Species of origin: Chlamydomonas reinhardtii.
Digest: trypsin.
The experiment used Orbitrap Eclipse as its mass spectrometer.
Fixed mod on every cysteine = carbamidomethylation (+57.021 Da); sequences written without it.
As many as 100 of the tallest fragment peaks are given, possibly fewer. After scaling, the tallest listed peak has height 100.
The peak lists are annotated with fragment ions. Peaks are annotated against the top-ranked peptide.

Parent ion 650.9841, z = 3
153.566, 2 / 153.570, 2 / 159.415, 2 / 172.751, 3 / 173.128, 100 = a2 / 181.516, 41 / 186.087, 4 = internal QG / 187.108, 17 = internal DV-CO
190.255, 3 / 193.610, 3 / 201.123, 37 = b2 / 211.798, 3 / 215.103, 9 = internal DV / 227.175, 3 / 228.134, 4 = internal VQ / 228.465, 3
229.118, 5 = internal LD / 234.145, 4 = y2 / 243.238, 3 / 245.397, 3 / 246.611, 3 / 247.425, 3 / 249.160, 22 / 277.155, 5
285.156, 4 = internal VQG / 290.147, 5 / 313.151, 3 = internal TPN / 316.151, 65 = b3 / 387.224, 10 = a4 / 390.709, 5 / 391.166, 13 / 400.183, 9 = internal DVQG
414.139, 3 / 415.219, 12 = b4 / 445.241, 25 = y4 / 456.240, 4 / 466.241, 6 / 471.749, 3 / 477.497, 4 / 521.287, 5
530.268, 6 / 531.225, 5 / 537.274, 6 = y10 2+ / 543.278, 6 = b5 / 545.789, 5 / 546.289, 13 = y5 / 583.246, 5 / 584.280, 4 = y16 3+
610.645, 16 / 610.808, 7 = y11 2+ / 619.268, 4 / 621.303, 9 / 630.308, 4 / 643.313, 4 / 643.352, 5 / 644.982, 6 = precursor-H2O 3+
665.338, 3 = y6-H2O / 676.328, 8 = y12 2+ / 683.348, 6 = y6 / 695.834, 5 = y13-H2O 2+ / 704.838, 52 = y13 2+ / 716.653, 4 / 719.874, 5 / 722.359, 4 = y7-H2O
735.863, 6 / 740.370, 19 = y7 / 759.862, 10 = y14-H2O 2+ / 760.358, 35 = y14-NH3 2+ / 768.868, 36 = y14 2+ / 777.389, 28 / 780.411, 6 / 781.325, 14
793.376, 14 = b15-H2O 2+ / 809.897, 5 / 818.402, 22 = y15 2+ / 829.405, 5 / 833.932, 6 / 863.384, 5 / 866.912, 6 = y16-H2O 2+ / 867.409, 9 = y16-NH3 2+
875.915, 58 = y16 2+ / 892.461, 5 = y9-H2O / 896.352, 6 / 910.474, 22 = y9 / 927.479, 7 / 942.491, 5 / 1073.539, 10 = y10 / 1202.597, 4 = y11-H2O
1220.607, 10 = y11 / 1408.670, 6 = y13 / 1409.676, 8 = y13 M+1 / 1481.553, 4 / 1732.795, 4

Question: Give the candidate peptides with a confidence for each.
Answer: SLDVQGMFYGIGHTPNSK
Confidence: near certain, 99%